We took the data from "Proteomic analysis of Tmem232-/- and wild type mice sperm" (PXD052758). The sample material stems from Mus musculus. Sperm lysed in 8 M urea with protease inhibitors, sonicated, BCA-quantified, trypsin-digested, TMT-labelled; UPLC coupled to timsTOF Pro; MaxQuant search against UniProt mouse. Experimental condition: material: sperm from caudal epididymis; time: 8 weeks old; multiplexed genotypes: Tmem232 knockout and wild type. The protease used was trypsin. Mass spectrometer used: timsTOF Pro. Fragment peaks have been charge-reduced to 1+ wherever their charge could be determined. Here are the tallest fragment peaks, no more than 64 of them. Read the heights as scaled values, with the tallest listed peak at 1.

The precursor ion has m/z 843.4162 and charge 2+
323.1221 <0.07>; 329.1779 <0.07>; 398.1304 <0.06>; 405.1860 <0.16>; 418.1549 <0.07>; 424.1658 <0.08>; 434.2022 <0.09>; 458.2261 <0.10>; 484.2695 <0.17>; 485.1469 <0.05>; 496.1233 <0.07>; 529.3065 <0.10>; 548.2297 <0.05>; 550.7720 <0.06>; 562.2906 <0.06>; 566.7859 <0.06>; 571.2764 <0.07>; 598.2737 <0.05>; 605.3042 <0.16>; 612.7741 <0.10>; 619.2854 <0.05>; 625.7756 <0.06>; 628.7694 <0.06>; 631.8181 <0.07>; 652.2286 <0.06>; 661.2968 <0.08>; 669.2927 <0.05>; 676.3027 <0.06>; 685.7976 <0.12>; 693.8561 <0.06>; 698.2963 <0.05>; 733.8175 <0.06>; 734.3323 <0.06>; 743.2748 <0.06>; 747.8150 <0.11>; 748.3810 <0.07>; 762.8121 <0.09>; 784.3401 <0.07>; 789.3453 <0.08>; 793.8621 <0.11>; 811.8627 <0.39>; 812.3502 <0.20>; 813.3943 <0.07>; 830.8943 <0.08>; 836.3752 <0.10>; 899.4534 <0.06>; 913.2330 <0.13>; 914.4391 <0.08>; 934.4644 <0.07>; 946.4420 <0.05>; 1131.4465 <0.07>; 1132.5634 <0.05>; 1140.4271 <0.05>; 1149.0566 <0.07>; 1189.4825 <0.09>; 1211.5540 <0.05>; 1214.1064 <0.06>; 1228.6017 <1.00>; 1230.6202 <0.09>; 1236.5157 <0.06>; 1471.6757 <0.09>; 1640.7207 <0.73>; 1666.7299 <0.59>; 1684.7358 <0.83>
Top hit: ITNEPPTGMYANLHK
Reliability: 0.60
Other contenders: something else 0.40
Neutral mass: 1684.818 Da
Peak assignments:
1228.60  y11
1471.68  y13
329.18  b3
458.23  b4